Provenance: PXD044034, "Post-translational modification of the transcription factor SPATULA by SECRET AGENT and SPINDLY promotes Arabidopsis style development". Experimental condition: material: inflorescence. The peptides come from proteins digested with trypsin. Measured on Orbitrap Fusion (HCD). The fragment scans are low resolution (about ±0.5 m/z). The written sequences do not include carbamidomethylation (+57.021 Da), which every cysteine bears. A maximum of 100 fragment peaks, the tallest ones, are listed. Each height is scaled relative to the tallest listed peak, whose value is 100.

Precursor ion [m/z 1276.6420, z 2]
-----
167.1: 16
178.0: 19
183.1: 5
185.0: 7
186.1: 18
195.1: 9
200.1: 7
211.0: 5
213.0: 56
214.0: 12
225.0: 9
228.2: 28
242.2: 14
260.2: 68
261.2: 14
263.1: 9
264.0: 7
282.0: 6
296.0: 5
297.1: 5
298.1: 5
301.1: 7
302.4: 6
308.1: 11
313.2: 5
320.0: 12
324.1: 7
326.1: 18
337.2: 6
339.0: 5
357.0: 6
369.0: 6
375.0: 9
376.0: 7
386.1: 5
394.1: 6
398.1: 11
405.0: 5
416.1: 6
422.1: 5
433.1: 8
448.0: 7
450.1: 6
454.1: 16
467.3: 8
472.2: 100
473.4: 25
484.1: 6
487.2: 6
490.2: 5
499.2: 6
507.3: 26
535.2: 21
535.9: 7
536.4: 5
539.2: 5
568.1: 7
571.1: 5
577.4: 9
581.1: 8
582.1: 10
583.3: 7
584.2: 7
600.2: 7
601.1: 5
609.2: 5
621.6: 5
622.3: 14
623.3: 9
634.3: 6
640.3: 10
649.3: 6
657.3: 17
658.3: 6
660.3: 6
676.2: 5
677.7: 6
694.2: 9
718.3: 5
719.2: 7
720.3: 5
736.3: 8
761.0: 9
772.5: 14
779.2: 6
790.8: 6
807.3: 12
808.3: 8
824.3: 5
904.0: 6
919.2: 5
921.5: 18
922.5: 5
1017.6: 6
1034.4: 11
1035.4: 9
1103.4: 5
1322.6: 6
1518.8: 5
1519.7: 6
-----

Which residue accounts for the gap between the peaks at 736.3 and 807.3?
The peaks are 71.0 apart, matching alanine (A) with residue mass 71.0.

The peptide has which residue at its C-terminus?
It is lysine (K).

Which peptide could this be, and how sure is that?
LNIGHSNANITGEQALFDGQPDLK
P(correct): 99%

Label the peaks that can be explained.
a2 at 200.1, b2-NH3 at 211.0, b2 at 228.2, y2-H2O at 242.2, y2 at 260.2, a3 at 313.2, b3-NH3 at 324.1, y3 at 375.0, b4 at 398.1, y4-H2O at 454.1, y4 at 472.2, y4 isotope at 473.4, a5 at 507.3, b5 at 535.2, y5-H2O at 582.1, y5 at 600.2, b6 at 622.3, y6-NH3 at 640.3, y6 at 657.3, y6 isotope at 658.3, b7-H2O at 718.3, b7-NH3 at 719.2, b7 at 736.3, b15^2 at 761.0, y7 at 772.5, a8 at 779.2, b8 at 807.3, y8 at 919.2, b9 at 921.5, b9 isotope at 922.5, b10-NH3 at 1017.6, b10 at 1034.4, b10 isotope at 1035.4, y10 at 1103.4, y14 at 1518.8, y14 isotope at 1519.7

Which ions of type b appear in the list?
b2, b4, b5, b6, b7, b8, b9, b10 and b15.

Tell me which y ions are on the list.
y2, y3, y4, y5, y6, y7, y8, y10 and y14.

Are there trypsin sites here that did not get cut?
Count: 0.